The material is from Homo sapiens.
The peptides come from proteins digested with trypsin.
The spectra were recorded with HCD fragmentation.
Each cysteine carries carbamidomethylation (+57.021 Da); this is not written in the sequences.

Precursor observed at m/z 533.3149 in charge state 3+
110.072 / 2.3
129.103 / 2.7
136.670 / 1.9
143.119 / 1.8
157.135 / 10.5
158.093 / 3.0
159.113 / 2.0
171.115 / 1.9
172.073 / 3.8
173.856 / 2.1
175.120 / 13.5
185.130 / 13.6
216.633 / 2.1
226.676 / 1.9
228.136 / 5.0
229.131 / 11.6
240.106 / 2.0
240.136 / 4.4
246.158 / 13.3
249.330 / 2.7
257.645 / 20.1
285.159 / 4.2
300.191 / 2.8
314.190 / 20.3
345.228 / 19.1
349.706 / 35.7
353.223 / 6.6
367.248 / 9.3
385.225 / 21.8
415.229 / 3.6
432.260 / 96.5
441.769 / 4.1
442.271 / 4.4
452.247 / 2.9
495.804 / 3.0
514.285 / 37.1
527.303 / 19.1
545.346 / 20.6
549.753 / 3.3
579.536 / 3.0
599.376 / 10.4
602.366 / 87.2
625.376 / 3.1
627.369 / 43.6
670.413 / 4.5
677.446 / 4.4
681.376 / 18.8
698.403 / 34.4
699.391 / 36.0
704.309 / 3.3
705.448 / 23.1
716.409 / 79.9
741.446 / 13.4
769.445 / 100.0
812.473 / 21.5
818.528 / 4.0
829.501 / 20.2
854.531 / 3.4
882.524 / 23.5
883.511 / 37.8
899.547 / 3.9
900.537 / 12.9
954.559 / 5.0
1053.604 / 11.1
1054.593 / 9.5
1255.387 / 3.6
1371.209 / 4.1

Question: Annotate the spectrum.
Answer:
| m/z | ion |
|---|---|
| 769.445 | b7 |
| 432.260 | y4 |
| 602.366 | y6 |
| 716.409 | y7 |
| 627.369 | b5 |
| 883.511 | y9-NH3 |
| 514.285 | b4 |
| 699.391 | y7-NH3 |
| 349.706 | b6^2 |
| 698.403 | b6 |
| 882.524 | b8 |
| 705.448 | b7-CH4SO |
| 385.225 | b7^2 |
| 812.473 | y8-NH3 |
| 545.346 | y5 |
| 314.190 | b5^2 |
| 829.501 | y8 |
| 257.645 | b4^2 |
| 527.303 | b10^2 |
| 345.228 | y3 |
| 681.376 | b6-NH3 |
| 185.130 | internal-LA |
| 175.120 | y1 |
| 741.446 | a7 |
| 246.158 | y2 |
| 900.537 | y9 |
| 229.131 | y2-NH3 |
| 1053.604 | b10 |
| 157.135 | internal-LA-CO |
| 599.376 | a5 |
| 367.248 | b3 |
| 228.136 | internal-LN |
| 670.413 | a6 |
| 442.271 | b8^2 iso1 |
| 285.159 | internal-LNG |
| 441.769 | b8^2 |
| 818.528 | b8-CH4SO |
| 172.073 | internal-NG |
| 415.229 | y4-NH3 |
| 854.531 | a8 |
| 158.093 | y1-NH3 |
| 300.191 | internal-LSV |
| 216.633 | y4^2 |
| 171.115 | internal-GL |
| 143.119 | internal-GL-CO |

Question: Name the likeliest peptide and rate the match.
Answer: RPLM(ox)LAALNGLSVAR
Confidence: secure

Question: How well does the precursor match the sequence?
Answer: Taking 533.3117 as the calculated m/z, the error equals +5.9 ppm.

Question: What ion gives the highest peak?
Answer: The signal at m/z 769.445 is annotated b7: the first 7 residues (RPLMLAA), charge 1+.

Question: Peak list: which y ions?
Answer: y1, y2, y3, y4, y5, y6, y7, y8 and y9.

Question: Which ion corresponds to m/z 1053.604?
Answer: The peak at m/z 1053.604 belongs to b10, i.e. the first 10 residues (RPLMLAALNG), charge 1+.